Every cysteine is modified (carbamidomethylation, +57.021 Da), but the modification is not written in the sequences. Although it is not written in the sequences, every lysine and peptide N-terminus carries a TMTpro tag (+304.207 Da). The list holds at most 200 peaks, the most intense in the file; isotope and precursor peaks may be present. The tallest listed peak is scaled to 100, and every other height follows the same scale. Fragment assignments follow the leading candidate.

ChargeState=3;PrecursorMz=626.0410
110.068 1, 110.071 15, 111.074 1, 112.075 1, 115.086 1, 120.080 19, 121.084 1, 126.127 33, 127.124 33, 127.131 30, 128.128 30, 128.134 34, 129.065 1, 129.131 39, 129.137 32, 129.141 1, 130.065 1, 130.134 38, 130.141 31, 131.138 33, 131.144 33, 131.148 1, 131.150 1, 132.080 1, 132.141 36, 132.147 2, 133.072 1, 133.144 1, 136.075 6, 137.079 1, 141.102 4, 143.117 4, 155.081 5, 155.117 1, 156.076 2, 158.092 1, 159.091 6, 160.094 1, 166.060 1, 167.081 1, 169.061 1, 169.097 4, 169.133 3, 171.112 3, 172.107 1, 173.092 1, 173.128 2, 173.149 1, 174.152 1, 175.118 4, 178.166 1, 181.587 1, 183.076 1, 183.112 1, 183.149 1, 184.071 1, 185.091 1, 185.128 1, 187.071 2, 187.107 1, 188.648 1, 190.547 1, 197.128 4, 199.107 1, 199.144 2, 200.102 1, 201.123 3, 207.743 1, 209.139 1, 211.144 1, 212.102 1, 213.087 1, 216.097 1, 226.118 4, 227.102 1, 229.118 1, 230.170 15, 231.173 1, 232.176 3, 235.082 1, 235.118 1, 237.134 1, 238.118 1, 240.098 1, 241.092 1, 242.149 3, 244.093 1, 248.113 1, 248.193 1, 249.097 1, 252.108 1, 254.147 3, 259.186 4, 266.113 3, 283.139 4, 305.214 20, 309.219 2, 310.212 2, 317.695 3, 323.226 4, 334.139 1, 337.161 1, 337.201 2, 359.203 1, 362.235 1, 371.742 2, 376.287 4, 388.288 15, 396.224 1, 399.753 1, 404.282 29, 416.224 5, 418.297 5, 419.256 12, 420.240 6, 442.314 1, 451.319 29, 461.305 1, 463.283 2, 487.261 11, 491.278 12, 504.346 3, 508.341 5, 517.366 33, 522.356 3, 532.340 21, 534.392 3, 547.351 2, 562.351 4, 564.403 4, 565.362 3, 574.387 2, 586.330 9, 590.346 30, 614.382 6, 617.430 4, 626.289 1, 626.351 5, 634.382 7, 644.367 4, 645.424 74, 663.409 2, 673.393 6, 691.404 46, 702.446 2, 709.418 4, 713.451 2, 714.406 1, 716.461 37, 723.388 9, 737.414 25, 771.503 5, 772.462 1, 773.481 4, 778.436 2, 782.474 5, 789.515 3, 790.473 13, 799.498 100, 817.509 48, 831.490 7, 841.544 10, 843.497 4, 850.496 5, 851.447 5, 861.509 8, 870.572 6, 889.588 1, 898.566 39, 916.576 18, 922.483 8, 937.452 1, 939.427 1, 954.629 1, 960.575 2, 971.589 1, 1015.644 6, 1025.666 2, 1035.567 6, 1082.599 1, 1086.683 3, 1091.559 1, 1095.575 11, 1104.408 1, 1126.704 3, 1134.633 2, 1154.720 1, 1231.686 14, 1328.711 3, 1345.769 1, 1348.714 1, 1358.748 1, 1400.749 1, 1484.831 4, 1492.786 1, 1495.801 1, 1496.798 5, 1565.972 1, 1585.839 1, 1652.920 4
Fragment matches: y1 +R 175.12; y3 +PS 359.20; y4 +G 416.22; y5 +A 487.26; y6 +V 586.33; y7 +H 723.39; y8 +Q 851.45; y9 +A 922.48; y10 +L 1035.57; y11 +V 1134.63; y12 +P 1231.69; b1 +N 419.26; b2 +L 532.34; b3 +L 645.42; b5 +PV 841.54; b6 +L 954.63; b7 +A 1025.67; y1-NH3 158.09; y4-NH3^2+ 200.10; a2 504.35; a3 617.43; internal-AGP 226.12; internal-LPV 310.21; internal-AQH 337.16; H immonium 110.07; cleaved tag 305.21; tag reporter 126.13; tag reporter 127.12; tag reporter 127.13; tag reporter 128.13; tag reporter 128.13; tag reporter 129.13; tag reporter 129.14; tag reporter 129.14; tag reporter 130.13; tag reporter 130.14; tag reporter 131.14; tag reporter 131.14; tag reporter 131.15; tag reporter 131.15; tag reporter 132.14; tag reporter 132.15; tag reporter 133.14; H immonium iso1 111.07
Rank 1: NLLPVLAQHVAGPSR, 99%
Modifications: only the fixed ones
Formula: C78[13C]7H143N23[15N]2O22
Calculated monoisotopic mass: 1875.1015 Da
Precursor error: -0.2 ppm
Explained intensity: 44%
Bonds covered: 13 of 14
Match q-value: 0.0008
Protein: Myb-binding protein 1A (Mybbp1a, Q7TPV4)
Location: 1006-1020
Organism: Mus musculus
Observed mass: 1875.101 Da

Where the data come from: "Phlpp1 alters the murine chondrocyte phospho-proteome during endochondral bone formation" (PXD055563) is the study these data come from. The sample originates from Mus musculus. The sample: material: chondrocytes; extract: total protein (unenriched); fraction: 09. Protease used: trypsin. The mass spectrometer used for acquisition was Orbitrap Fusion Lumos.